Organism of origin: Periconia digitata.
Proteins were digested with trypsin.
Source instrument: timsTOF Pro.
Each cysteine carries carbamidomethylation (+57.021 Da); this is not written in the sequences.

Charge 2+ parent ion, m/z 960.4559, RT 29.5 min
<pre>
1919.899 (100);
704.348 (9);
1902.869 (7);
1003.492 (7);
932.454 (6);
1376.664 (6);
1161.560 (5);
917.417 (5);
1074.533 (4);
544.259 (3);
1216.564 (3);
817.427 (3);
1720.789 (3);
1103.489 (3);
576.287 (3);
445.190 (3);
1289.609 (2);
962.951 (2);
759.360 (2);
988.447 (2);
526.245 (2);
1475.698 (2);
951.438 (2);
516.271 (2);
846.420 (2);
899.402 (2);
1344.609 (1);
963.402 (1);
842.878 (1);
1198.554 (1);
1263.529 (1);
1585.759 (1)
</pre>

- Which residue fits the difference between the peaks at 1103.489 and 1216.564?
  Delta = 113.075; match: leucine or isoleucine (L/I) (residue mass 113.084).

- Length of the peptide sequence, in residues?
  It has 17 residues.

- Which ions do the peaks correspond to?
  445.190 b4 | 526.245 b5-H2O | 544.259 b5 | 576.287 y4 | 704.348 y5 | 759.360 b7 | 817.427 y6 | 899.402 b9-H2O | 917.417 b9 | 932.454 y7 | 951.438 prec-H2O 2+ | 988.447 b10 | 1003.492 y8 | 1074.533 y9 | 1103.489 b11 | 1161.560 y10 | 1198.554 b12-H2O | 1216.564 b12 | 1289.609 y11 | 1344.609 b13 | 1376.664 y12 | 1475.698 y13 | 1585.759 b15 | 1919.899 prec

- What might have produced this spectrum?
  1) SLEDVSQSAADIQQICR [confident, 99%]